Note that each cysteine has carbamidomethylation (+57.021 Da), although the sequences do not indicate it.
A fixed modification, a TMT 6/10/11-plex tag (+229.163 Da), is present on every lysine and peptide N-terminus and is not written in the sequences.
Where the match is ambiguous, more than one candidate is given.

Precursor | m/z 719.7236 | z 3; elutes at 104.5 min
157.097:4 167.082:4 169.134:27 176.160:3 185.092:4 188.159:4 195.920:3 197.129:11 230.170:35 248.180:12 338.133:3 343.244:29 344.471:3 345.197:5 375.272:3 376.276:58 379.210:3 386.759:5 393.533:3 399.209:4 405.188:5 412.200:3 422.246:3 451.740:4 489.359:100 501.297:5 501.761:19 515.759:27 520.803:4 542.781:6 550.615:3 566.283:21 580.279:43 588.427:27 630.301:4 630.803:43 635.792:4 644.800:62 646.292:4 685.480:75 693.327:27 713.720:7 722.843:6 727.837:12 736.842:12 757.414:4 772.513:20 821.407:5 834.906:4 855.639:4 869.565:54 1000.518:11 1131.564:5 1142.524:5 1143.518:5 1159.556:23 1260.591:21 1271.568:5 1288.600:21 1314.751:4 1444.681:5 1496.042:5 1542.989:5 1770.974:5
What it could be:
1) DRQQGSEEEPSPVLK - very high
Modified residues: only the fixed ones | Molecular formula: C86[13C]8H155N23[15N]2O32 | Calculated mass: 2156.1479 Da | Precursor mass error: +0.5 ppm | Intensity explained: 77% | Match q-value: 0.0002 | Source protein: Synaptotagmin-like protein 2 (SYTL2, Q9HCH5) | Taxon: Homo sapiens
Labelled peaks: int. PS-CO at 157.097, int. PS-H2O at 167.082, int. PV-CO at 169.134, int. PS at 185.092, int. PV at 197.129, intact tag at 230.170, y4++ at 343.244, b1 at 345.197, y1 at 376.276, b4++ at 379.210, y5++ at 386.759, b5-NH3++ at 399.209, y2 at 489.359, b2 at 501.297, b7++ at 515.759, b8++ at 580.279, y3 at 588.427, b9-H2O++ at 635.792, b9++ at 644.800, y4 at 685.480, b10++ at 693.327, precursor-H2O+++ at 713.720, b11-H2O++ at 727.837, b11++ at 736.842, b4 at 757.414, y5 at 772.513, b13++ at 834.906, y6 at 869.565, a8 at 1131.564, b8-NH3 at 1142.524, b8-NH3 isotope at 1143.518, b8 at 1159.556, b9-NH3 at 1271.568, b9 at 1288.600

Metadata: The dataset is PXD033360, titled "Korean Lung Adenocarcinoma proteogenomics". The sample derives from Homo sapiens. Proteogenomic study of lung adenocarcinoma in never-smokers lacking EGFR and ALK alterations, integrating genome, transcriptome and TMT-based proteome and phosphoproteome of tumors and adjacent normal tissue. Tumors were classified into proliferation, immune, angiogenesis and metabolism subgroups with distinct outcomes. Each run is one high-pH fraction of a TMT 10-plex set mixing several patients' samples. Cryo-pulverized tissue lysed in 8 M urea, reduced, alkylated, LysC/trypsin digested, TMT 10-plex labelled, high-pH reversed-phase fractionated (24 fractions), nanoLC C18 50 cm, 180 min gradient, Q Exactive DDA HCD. Sample details: material: lung tissue; clinical group: never-smoker lung adenocarcinoma without EGFR or ALK alteration; extract: tryptic peptides, high-pH reversed-phase fraction, global proteome; fraction: 17. The proteins were cleaved with trypsin. Instrument: Q Exactive; fragmentation: HCD.